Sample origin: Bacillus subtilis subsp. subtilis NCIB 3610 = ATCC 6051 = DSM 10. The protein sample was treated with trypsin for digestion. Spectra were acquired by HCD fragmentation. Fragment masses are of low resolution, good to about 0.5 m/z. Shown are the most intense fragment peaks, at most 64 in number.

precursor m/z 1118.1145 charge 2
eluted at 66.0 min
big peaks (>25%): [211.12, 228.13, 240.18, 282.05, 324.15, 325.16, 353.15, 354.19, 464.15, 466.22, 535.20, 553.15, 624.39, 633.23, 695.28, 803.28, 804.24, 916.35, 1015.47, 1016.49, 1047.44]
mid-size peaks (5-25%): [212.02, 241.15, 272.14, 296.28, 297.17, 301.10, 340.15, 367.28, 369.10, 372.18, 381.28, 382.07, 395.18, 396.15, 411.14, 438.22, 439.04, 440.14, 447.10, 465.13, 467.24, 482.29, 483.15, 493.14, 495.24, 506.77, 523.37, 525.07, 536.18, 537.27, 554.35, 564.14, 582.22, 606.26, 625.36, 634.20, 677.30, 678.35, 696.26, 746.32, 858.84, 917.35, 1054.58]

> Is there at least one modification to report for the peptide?
No reportable modification.

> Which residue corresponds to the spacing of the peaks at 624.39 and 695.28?
The spacing comes out at 70.89. That corresponds to alanine (A), residue mass 71.04.

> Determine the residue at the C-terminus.
R (arginine).

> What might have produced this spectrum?
* AAPLIGTAPELWVLGLGENSAR - 0.99

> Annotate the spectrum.
- 353.15: b4
- 325.16: a4
- 240.18: b3
- 466.22: b5
- 633.23: y6
- 803.28: y8
- 624.39: b7
- 916.35: y9
- 1047.44: y20²⁺
- 354.19: b4 iso1
- 228.13: y2-H2O
- 695.28: b8
- 1016.49: b11-H2O
- 804.24: y8 iso1
- 1015.47: y10
- 677.30: b8-H2O
- 447.10: y4
- 438.22: a5
- 606.26: b7-H2O
- 467.24: b5 iso1
- 917.35: y9 iso1
- 523.37: b6
- 495.24: a6
- 696.26: b8 iso1
- 746.32: y7
- 625.36: b7 iso1
- 634.20: y6 iso1

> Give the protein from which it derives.
Uncharacterized protein YceB (yceB, O34504), residues 157 to 178.

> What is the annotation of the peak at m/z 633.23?
m/z 633.23 is due to y6, that is, the last 6 residues (GENSAR), charge 1+.